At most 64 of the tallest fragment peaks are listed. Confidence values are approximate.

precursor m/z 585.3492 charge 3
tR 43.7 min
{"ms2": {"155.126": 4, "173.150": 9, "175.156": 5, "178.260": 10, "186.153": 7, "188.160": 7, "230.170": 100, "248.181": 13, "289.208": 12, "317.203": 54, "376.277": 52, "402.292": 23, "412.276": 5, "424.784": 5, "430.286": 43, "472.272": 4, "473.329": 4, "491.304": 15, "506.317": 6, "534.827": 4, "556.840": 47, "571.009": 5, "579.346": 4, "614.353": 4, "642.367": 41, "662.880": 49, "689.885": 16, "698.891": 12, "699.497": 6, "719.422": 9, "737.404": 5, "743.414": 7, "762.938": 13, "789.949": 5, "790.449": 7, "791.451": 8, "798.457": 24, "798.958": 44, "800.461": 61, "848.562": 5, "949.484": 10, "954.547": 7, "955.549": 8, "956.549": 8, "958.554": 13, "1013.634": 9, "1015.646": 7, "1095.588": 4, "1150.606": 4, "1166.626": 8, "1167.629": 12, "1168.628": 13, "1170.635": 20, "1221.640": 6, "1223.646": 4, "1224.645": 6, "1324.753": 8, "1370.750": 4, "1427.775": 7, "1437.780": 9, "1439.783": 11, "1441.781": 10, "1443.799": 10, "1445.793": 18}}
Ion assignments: cleaved tag (230.170); a1 (289.208); b1 (317.203); y1 (376.277); a2 (402.292); b2-H2O (412.276); y3++ (424.784); b2 (430.286); y2 (491.304); y4++ (506.317); y5++ (556.840); prec-H2O+++ (579.346); y6++ (614.353); b4 (642.367); y7++ (662.880); b8++ (689.885); y8++ (719.422); int DTYK[TMT6plex] (737.404); b5 (743.414); y3 (848.562); int PDTYK[TMT6plex]D (949.484); y7 (1324.753)
Best hit: [TMT6plex]-SLPDTYK[TMT6plex]DK[TMT6plex] 99%
Mods: a TMT 6/10/11-plex tag on the N-terminus, a TMT 6/10/11-plex tag on K7 and a TMT 6/10/11-plex tag on K9
Formula: C71[13C]12H135N14[15N]3O23
Mass error: +1.6 ppm
Bond coverage: 8 of 8
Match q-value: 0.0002
Observed mass: 1753.026 Da
Residues whose order the peaks leave open: none

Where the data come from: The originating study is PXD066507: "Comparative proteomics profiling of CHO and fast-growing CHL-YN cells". Species: Cricetulus griseus. Sample details: tmt channels: CHO-K1-IgG cells, CHL-YN-IgG cells, lung tissue (triplicates); fraction: 12. Cleaved with trypsin. These are HCD spectra acquired on Orbitrap Fusion Lumos.